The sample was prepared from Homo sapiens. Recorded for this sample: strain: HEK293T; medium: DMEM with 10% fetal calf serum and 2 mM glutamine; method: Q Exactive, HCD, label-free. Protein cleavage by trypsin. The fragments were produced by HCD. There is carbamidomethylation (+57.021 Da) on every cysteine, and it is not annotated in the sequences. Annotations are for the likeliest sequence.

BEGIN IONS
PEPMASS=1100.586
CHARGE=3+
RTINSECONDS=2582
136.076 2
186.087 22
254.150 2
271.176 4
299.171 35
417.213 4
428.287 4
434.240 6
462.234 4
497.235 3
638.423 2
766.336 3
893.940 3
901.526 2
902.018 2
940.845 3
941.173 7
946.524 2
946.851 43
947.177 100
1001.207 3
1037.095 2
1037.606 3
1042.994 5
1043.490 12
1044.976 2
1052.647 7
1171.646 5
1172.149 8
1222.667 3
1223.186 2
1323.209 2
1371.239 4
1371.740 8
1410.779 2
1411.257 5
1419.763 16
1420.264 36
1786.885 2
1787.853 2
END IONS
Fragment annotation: 428.287 [y4]; 638.423 [y6]; 1052.647 [y10]; 901.526 [y18++]; 1037.095 [y21++]; 1171.646 [y24++]; 1371.239 [y28++]; 1419.763 [y29++]; 186.087 [b2]; 299.171 [b3]; 462.234 [b4]; 1411.257 [y29-NH3++]; 271.176 [a3]; 434.240 [a4]; 497.235 [internal-PPSNT]; 136.076 [imm. Y]; 1172.149 [y24++ M+1]; 1371.740 [y28++ M+1]; 1420.264 [y29++ M+1]
Likeliest peptide: ANLYPPSNTPGDALSPGGGLRPN[Deamidated]GQTKPLPALK [strong]
Formula: C146H235N41O46; Calculated mass: 3298.7310 Da; Explained intensity: 46%; Protein's organism: Homo sapiens; Observed mass: 3298.736 Da